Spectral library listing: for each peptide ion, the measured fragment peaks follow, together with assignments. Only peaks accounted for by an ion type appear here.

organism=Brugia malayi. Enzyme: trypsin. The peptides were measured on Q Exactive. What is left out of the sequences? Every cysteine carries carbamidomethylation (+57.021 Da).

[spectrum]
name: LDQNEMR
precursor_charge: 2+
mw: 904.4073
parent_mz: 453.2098
m/z = 101.072 | rel = 19 | assignment = Imm-Q
m/z = 102.055 | rel = 11 | assignment = Imm-E
m/z = 104.053 | rel = 7 | assignment = Imm-M
m/z = 112.087 | rel = 11 | assignment = Imm-R-NH3
m/z = 157.108 | rel = 6 | assignment = y_1-H2O
m/z = 158.093 | rel = 32 | assignment = y_1-NH3
m/z = 175.119 | rel = 100 | assignment = y_1
m/z = 201.124 | rel = 42 | assignment = a_2
m/z = 211.107 | rel = 7 | assignment = b_2-H2O
m/z = 229.119 | rel = 27 | assignment = b_2
m/z = 289.134 | rel = 6 | assignment = y_2-NH3
m/z = 306.159 | rel = 39 | assignment = y_2
m/z = 330.150 | rel = 19 | assignment = y_5-H2O^2
m/z = 339.156 | rel = 7 | assignment = y_5^2
m/z = 396.669 | rel = 5 | assignment = y_6^2
m/z = 417.191 | rel = 5 | assignment = y_3-H2O
m/z = 435.203 | rel = 15 | assignment = y_3
m/z = 532.217 | rel = 7 | assignment = y_4-NH3
m/z = 549.246 | rel = 35 | assignment = y_4
m/z = 659.290 | rel = 10 | assignment = y_5-H2O
m/z = 660.277 | rel = 28 | assignment = y_5-NH3
m/z = 677.304 | rel = 56 | assignment = y_5
m/z = 774.320 | rel = 6 | assignment = y_6-H2O
m/z = 775.303 | rel = 13 | assignment = y_6-NH3
m/z = 792.331 | rel = 85 | assignment = y_6
Probability correct: 0.99

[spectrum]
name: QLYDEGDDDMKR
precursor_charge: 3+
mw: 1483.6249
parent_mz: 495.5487
m/z = 101.071 | rel = 21 | assignment = a_1
m/z = 102.055 | rel = 23 | assignment = Imm-E
m/z = 104.053 | rel = 5 | assignment = Imm-M
m/z = 112.087 | rel = 6 | assignment = Imm-R-NH3
m/z = 136.075 | rel = 100 | assignment = Imm-Y
m/z = 158.092 | rel = 11 | assignment = y_1-NH3
m/z = 175.118 | rel = 45 | assignment = y_1
m/z = 214.155 | rel = 17 | assignment = a_2
m/z = 217.630 | rel = 7 | assignment = y_3^2
m/z = 224.139 | rel = 12 | assignment = b_2-H2O
m/z = 286.186 | rel = 4 | assignment = y_2-NH3
m/z = 303.213 | rel = 8 | assignment = y_2
m/z = 332.656 | rel = 5 | assignment = y_5^2
m/z = 418.680 | rel = 10 | assignment = y_7^2
m/z = 434.253 | rel = 12 | assignment = y_3
m/z = 474.196 | rel = 12 | assignment = y_8-H2O^2
m/z = 489.543 | rel = 24 | assignment = p-H2O^3
m/z = 502.227 | rel = 8 | assignment = b_4-H2O
m/z = 540.716 | rel = 14 | assignment = y_9^2
m/z = 549.279 | rel = 8 | assignment = y_4
m/z = 622.246 | rel = 12 | assignment = y_10^2
m/z = 664.303 | rel = 9 | assignment = y_5
m/z = 836.355 | rel = 11 | assignment = y_7
Probability correct: 0.99

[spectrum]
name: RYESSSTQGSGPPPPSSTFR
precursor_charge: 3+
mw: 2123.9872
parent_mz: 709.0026
m/z = 101.071 | rel = 19 | assignment = Imm-Q
m/z = 102.055 | rel = 17 | assignment = Imm-E
m/z = 112.086 | rel = 12 | assignment = Imm-R-NH3
m/z = 120.080 | rel = 24 | assignment = Imm-F
m/z = 127.086 | rel = 24 | assignment = int(GP-CO)
m/z = 136.075 | rel = 60 | assignment = Imm-Y
m/z = 145.060 | rel = 9 | assignment = int(GS)
m/z = 155.081 | rel = 24 | assignment = int(GP)
m/z = 157.096 | rel = 6 | assignment = int(PS-CO)
m/z = 157.107 | rel = 7 | assignment = y_1-H2O
m/z = 158.091 | rel = 8 | assignment = y_1-NH3
m/z = 167.117 | rel = 10 | assignment = int(PP-CO)
m/z = 175.118 | rel = 40 | assignment = y_1
m/z = 185.091 | rel = 7 | assignment = int(PS)
m/z = 195.112 | rel = 6 | assignment = int(PP)
m/z = 212.101 | rel = 7 | assignment = int(TQ-H2O)
m/z = 230.111 | rel = 6 | assignment = int(TQ)
m/z = 299.133 | rel = 6 | assignment = int(GSGP)
m/z = 322.184 | rel = 6 | assignment = y_2
m/z = 347.677 | rel = 7 | assignment = y_6^2
m/z = 396.203 | rel = 44 | assignment = y_7^2
m/z = 397.176 | rel = 12 | assignment = b_7-H2O^2
m/z = 444.729 | rel = 35 | assignment = y_8^2
m/z = 449.211 | rel = 14 | assignment = b_3
m/z = 461.204 | rel = 6 | assignment = b_8-H2O^2
m/z = 489.715 | rel = 7 | assignment = b_9-H2O^2
m/z = 493.255 | rel = 93 | assignment = y_9^2
m/z = 498.720 | rel = 11 | assignment = b_9^2
m/z = 521.767 | rel = 14 | assignment = y_10^2
m/z = 533.230 | rel = 6 | assignment = b_10-H2O^2
m/z = 536.241 | rel = 11 | assignment = b_4
m/z = 561.742 | rel = 21 | assignment = b_11-H2O^2
m/z = 595.279 | rel = 6 | assignment = a_5
m/z = 597.297 | rel = 10 | assignment = y_5
m/z = 619.270 | rel = 8 | assignment = b_12^2
m/z = 623.273 | rel = 16 | assignment = b_5
m/z = 692.293 | rel = 15 | assignment = b_6-H2O
m/z = 694.347 | rel = 41 | assignment = y_6
m/z = 702.994 | rel = 12 | assignment = p-H2O^3
m/z = 783.357 | rel = 14 | assignment = a_7
m/z = 791.398 | rel = 86 | assignment = y_7
m/z = 793.338 | rel = 11 | assignment = b_7-H2O
m/z = 811.349 | rel = 14 | assignment = b_7
m/z = 888.450 | rel = 100 | assignment = y_8
m/z = 939.404 | rel = 15 | assignment = b_8
m/z = 985.503 | rel = 59 | assignment = y_9
m/z = 1042.521 | rel = 19 | assignment = y_10
m/z = 1055.460 | rel = 16 | assignment = a_10
m/z = 1083.458 | rel = 21 | assignment = b_10
m/z = 1112.491 | rel = 19 | assignment = a_11
m/z = 1122.465 | rel = 6 | assignment = b_11-H2O
m/z = 1129.554 | rel = 7 | assignment = y_11
m/z = 1140.484 | rel = 74 | assignment = b_11
m/z = 1186.577 | rel = 6 | assignment = y_12
m/z = 1187.573 | rel = 8 | assignment = y_12 iso1
Probability correct: 0.99

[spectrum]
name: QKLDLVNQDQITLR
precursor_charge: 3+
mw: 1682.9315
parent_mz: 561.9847
m/z = 101.071 | rel = 41 | assignment = a_1
m/z = 112.087 | rel = 9 | assignment = Imm-R-NH3
m/z = 120.080 | rel = 21 | assignment = b_2-H2O^2
m/z = 158.091 | rel = 13 | assignment = y_1-NH3
m/z = 175.118 | rel = 87 | assignment = y_1
m/z = 187.143 | rel = 37 | assignment = int(IT-CO)
m/z = 197.127 | rel = 17 | assignment = int(IT-H2O)
m/z = 201.122 | rel = 12 | assignment = int(LD-CO)
m/z = 215.138 | rel = 16 | assignment = int(IT)
m/z = 229.117 | rel = 22 | assignment = int(LD)
m/z = 239.149 | rel = 27 | assignment = b_2-H2O
m/z = 240.133 | rel = 32 | assignment = b_2-NH3
m/z = 243.107 | rel = 22 | assignment = int(NQ)
m/z = 244.091 | rel = 26 | assignment = int(QD)
m/z = 257.159 | rel = 6 | assignment = b_2
m/z = 271.175 | rel = 9 | assignment = y_2-NH3
m/z = 288.201 | rel = 22 | assignment = y_2
m/z = 306.692 | rel = 6 | assignment = y_5-H2O^2
m/z = 342.200 | rel = 10 | assignment = int(LDL)
m/z = 352.233 | rel = 8 | assignment = b_3-H2O
m/z = 353.216 | rel = 18 | assignment = b_3-NH3
m/z = 358.133 | rel = 9 | assignment = int(NQD)
m/z = 370.242 | rel = 10 | assignment = b_3
m/z = 372.222 | rel = 11 | assignment = y_3-NH3
m/z = 389.248 | rel = 100 | assignment = y_3
m/z = 428.235 | rel = 8 | assignment = y_7-H2O^2
m/z = 441.270 | rel = 8 | assignment = int(LDLV)
m/z = 467.258 | rel = 15 | assignment = b_4-H2O
m/z = 468.241 | rel = 30 | assignment = b_4-NH3
m/z = 485.268 | rel = 12 | assignment = b_4
m/z = 494.262 | rel = 9 | assignment = y_8^2
m/z = 502.332 | rel = 69 | assignment = y_4
m/z = 518.772 | rel = 7 | assignment = b_9-H2O^2
m/z = 519.263 | rel = 9 | assignment = b_9-NH3^2
m/z = 527.776 | rel = 9 | assignment = b_9^2
m/z = 555.977 | rel = 8 | assignment = p-H2O^3
m/z = 580.342 | rel = 23 | assignment = b_5-H2O
m/z = 581.324 | rel = 29 | assignment = b_5-NH3
m/z = 598.352 | rel = 11 | assignment = b_5
m/z = 612.378 | rel = 9 | assignment = y_5-H2O
m/z = 613.364 | rel = 26 | assignment = y_5-NH3
m/z = 630.389 | rel = 77 | assignment = y_5
m/z = 679.409 | rel = 23 | assignment = b_6-H2O
m/z = 680.393 | rel = 23 | assignment = b_6-NH3
m/z = 697.421 | rel = 14 | assignment = b_6
m/z = 728.393 | rel = 6 | assignment = y_6-NH3
m/z = 745.416 | rel = 81 | assignment = y_6
m/z = 793.450 | rel = 9 | assignment = b_7-H2O
m/z = 794.434 | rel = 9 | assignment = b_7-NH3
m/z = 811.463 | rel = 8 | assignment = b_7
m/z = 856.448 | rel = 17 | assignment = y_7-NH3
m/z = 873.473 | rel = 35 | assignment = y_7
m/z = 970.492 | rel = 14 | assignment = y_8-NH3
m/z = 987.518 | rel = 32 | assignment = y_8
Probability correct: 0.99